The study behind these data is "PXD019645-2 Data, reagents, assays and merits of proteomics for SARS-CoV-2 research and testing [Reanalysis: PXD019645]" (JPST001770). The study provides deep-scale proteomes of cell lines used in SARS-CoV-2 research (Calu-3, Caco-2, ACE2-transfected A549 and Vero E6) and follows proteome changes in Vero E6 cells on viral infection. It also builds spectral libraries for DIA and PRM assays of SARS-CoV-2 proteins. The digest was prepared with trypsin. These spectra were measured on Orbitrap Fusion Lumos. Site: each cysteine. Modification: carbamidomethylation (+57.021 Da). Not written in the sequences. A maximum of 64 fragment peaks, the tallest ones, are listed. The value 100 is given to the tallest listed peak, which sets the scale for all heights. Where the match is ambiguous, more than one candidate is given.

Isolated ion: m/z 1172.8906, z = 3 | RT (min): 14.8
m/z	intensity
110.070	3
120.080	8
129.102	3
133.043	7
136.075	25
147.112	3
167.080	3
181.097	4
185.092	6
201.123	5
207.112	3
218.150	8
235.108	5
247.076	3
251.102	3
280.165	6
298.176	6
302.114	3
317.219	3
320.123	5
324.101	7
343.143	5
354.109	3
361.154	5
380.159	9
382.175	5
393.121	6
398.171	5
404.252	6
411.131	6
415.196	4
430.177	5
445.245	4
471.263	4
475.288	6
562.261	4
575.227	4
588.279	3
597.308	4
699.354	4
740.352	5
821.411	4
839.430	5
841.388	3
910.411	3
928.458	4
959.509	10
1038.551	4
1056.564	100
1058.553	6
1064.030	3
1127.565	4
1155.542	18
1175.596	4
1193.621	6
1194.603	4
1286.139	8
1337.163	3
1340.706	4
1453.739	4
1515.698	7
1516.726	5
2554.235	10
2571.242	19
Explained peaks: y1 = 147.112; y2 = 218.150; y3 = 317.219; y4 = 404.252; y5 = 475.288; y10 = 959.509; y11 = 1056.564; y12 = 1193.621; y12++ = 597.308; y13 = 1340.706; y20++ = 1064.030; y24 = 2571.242; y24++ = 1286.139; b2 = 235.108; b3 = 398.171; y1-H2O = 129.102; y2-NH3 = 201.123; y10-H2O++ = 471.263; y11-H2O = 1038.551; y12-H2O = 1175.596; y24-NH3 = 2554.235; b3-H2O = 380.159; a2 = 207.112; internal PS-H2O = 167.080; internal PS = 185.092; internal SY = 251.102; internal PSL-H2O = 280.165; internal PSL = 298.176; internal YC = 324.101; internal CSL-H2O = 343.143; internal CSL = 361.154; internal SYC-H2O = 393.121; internal SYC = 411.131; internal PSLF = 445.245; imm(H) = 110.070; imm(F) = 120.080; imm(C(cam)) = 133.043; imm(Y) = 136.075
Proposed peptide: FSYCSLSTPSLFANNNMEIFHPPQSTAASVAK
Match confidence: 90%
Calculated monoisotopic mass: 3515.6490 Da | Matched intensity: 73% | Backbone bonds with an ion: 13 of 31 | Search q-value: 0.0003 | Neutral mass: 3515.650 Da | Residues the ladder does not order: F1-S2, C4-T8, P9-F12, A13-I19, P23-A27